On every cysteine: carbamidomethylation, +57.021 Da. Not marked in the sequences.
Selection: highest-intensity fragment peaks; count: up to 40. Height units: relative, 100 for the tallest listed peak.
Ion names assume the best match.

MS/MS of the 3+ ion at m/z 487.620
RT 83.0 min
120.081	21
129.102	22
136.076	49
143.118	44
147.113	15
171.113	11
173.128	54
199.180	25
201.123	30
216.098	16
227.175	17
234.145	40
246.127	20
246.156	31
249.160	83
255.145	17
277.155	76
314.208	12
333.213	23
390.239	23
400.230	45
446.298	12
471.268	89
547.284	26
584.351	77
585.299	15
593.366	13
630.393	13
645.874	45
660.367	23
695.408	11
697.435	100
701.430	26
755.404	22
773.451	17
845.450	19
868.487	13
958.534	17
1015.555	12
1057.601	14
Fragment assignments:
147.11  y1 +K
234.15  y2 +S
333.21  y3 +V
446.30  y4 +I
593.37  y5 +F
645.87  y10²⁺
695.41  y11²⁺ +V
171.11  b2 +AV
755.40  b6
868.49  b7 +L
1015.56  b8 +F
129.10  y1-H2O
143.12  a2
585.30  int K[Propionyl]RED
120.08  imm(F)
Top candidate: AVK[Propionyl]REDLFIVSK [0.90]
Mods: propionylation on K3
Explained intensity: 26%
Bonds covered: 8 of 11
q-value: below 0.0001
Taxon: Homo sapiens
Precursor neutral mass: 1459.838 Da

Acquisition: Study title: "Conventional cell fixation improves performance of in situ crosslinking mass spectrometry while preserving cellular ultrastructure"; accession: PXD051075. The study covers Escherichia coli and Homo sapiens. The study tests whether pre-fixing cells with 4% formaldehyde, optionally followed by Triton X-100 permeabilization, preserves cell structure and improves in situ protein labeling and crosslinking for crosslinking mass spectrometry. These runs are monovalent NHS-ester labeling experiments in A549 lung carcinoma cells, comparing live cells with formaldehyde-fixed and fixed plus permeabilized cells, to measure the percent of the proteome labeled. Experimental condition: strain: A549; material: cells; treatment: no fixation; dose: 1 mM labeling reagent; time: 30 min labeling; medium: Ham's F-12K with 10% FBS. Enzyme: trypsin. Spectra from Orbitrap Eclipse, fragmentation method HCD.